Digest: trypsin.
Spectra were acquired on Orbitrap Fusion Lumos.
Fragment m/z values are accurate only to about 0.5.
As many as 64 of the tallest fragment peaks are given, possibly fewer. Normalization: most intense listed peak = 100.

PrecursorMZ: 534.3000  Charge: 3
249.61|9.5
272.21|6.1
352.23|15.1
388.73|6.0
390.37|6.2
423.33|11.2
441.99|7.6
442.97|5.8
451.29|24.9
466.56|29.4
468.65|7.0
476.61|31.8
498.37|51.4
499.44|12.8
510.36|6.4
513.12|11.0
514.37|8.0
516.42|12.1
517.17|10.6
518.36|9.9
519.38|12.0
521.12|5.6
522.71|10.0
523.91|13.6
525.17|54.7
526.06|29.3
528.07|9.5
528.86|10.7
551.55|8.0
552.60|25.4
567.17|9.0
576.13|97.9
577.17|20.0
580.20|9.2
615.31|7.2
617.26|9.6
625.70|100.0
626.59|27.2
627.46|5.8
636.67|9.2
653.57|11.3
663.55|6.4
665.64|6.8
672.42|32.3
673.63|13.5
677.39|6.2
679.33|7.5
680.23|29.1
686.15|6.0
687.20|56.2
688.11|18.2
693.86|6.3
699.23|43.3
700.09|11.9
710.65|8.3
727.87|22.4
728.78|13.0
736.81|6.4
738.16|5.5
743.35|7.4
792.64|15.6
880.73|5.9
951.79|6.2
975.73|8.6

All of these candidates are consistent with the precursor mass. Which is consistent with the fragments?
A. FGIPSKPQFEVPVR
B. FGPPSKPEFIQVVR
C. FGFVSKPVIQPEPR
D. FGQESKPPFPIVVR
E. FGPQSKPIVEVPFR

The answer is C.

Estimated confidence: 99%
Identified fragments: 272.21 y2, 498.37 y4, 468.65 y8^2+, 576.13 y10^2+, 625.70 y11^2+, 699.23 y12^2+, 466.56 y12^3+, 727.87 y13^2+, 352.23 b3, 451.29 b4, 975.73 b9, 552.60 b10^2+, 665.64 b12^2+, 510.36 a5, 499.44 y4 iso1